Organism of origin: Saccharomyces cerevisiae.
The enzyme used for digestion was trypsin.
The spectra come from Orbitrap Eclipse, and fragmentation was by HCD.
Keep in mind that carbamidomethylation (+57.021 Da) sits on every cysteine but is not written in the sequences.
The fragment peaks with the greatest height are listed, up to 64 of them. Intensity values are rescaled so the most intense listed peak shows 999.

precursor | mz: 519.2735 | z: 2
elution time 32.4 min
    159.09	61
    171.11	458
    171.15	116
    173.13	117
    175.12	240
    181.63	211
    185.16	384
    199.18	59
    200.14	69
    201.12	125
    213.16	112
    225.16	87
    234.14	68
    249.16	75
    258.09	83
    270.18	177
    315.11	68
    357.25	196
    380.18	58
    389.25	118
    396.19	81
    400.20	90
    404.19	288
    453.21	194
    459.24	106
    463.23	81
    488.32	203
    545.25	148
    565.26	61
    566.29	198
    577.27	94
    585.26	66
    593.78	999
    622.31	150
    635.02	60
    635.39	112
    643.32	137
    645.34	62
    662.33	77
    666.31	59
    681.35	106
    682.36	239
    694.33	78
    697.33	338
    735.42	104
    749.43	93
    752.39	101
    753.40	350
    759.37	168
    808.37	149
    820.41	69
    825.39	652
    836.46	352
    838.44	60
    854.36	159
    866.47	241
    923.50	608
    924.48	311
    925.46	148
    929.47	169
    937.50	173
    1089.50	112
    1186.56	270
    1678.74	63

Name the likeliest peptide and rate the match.
LVQMLYDR
Reliability: confident, 99%

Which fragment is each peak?
825.39  y6
185.16  a2
697.33  y5
404.19  y6-H2O^2+
175.12  y1
566.29  y4
453.21  y3
808.37  y6-NH3
213.16  b2
Another precursor seems to contribute: VAVVPCGLHYFHR/3 at m/z 518.94, with b2 171.11, b3 270.18, y4 622.31, y5 759.37, y7 929.47, y8 1089.50, y9 1186.56